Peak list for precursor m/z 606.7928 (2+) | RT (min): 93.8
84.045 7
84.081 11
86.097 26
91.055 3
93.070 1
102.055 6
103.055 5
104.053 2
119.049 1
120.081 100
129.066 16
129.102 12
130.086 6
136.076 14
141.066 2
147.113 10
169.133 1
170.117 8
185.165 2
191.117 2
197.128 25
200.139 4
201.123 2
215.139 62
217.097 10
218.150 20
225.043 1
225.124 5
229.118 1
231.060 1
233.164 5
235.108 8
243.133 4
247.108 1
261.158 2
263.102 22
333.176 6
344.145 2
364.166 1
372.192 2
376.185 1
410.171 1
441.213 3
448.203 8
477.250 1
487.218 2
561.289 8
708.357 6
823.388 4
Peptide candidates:
- EIFDFIDDAK 0.99
Mods: none
Theoretical neutral mass: 1211.5710 Da
Bond coverage: 8 of 9
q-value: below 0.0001
Species: Priestia megaterium
Ion assignments:
Imm-F	120.081
a(2)	215.139
Imm-L/I	86.097
internal-FD	263.102
y(2)	218.150
y(1)-H2O	129.102
Imm-K-NH3	84.081
y(1)	147.113
y(4)	448.203
internal-FD-CO	235.108
y(5)	561.289
Imm-E-H2O	84.045
y(3)	333.176
y(1)-NH3	130.086
y(6)	708.357
a(1)	102.055
b(2)-H2O	225.124
internal-IF-CO	233.164
b(2)	243.133
y(2)-H2O	200.139
y(7)	823.388
b(3)-H2O	372.192
internal-IDD	344.145
internal-IF	261.158
b(4)-H2O	487.218
y(2)-NH3	201.123
internal-IFD	376.185
internal-FDF	410.171
internal-DD	231.060
internal-ID	229.118

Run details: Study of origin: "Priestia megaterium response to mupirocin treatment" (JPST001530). The biological source of the sample is Priestia megaterium NBRC 15308 = ATCC 14581. Conditions of this sample: strain: NBRC 15308 (ATCC 14581). Protease: trypsin. The instrument was Q Exactive.